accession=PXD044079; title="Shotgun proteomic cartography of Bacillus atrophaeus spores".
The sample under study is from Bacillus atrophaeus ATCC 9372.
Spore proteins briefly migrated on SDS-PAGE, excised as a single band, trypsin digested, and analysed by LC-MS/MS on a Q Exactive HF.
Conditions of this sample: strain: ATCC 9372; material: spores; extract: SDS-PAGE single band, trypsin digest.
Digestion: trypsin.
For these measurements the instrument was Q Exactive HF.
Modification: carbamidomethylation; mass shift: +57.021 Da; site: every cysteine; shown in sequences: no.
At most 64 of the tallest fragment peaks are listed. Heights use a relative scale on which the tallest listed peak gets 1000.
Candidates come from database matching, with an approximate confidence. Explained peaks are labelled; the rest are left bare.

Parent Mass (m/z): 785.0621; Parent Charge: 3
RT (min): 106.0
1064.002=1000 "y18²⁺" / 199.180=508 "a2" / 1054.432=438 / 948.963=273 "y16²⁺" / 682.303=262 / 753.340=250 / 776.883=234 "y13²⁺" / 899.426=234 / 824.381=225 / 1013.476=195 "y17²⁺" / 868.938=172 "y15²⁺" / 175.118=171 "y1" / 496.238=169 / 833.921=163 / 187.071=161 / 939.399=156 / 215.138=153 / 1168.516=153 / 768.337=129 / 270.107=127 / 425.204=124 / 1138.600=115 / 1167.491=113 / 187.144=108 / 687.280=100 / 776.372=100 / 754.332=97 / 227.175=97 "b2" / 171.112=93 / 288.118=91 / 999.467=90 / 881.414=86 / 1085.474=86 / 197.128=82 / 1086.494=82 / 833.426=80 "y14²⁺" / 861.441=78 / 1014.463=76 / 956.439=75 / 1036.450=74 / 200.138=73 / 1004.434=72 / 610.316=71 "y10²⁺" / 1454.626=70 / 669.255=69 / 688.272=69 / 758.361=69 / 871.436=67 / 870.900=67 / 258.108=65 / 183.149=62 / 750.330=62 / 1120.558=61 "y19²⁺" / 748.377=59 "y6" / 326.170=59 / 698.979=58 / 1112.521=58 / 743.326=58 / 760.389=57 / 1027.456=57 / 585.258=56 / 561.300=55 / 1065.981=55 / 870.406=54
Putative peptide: LITECAIFADRSDITEEITR [99%]
Mass error: +0.6 ppm; Matched intensity: 34%; Bonds covered: 10 of 19; Source protein: YicC family protein (BATR1942_05625, A0ABN3Z9C6); Protein positions: 205-224; Neutral mass: 2352.164 Da